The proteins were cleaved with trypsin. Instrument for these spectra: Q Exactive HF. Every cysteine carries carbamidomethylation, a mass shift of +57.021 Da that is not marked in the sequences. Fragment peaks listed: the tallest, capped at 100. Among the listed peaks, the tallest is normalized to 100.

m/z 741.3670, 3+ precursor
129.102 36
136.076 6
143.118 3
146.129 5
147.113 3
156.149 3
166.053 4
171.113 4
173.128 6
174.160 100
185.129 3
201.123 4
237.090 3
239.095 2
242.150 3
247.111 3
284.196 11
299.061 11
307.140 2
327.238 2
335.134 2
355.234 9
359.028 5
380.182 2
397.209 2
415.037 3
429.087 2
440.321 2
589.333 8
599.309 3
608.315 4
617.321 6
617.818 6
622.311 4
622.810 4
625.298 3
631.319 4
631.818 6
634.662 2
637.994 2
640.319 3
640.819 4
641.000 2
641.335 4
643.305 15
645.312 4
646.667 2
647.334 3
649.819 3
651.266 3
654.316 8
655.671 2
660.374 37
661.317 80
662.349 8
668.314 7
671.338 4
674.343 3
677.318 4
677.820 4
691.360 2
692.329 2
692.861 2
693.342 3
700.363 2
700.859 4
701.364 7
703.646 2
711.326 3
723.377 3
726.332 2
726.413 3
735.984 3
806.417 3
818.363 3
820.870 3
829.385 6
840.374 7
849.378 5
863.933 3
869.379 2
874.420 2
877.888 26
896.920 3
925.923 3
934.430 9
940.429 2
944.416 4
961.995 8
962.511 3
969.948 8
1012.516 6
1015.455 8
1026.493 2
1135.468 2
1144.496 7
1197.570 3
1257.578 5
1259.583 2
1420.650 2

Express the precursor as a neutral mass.
The m/z less the proton mass (1.00728), all multiplied by 3, is 2221.079 Da.

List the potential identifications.
GIIALGGGYYLEADHQSSQSR 99%

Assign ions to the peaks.
imm Y at 136.076, a2 at 143.118, b2 at 171.113, b3 at 284.196, a4 at 327.238, b4 at 355.234, y6 at 692.329, y14^2+ at 820.870, y7 at 829.385, y15-H2O^2+ at 840.374, y15^2+ at 849.378, y16-NH3^2+ at 869.379, y16^2+ at 877.888, y17-NH3^2+ at 925.923, y17^2+ at 934.430, y8 at 944.416, y18^2+ at 969.948, y9 at 1015.455, y19^2+ at 1026.493, y10 at 1144.496, y11 at 1257.578, y12 at 1420.650

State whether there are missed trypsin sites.
No.

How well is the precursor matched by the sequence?
Calculation gives m/z 741.3661, hence an error of +1.3 ppm.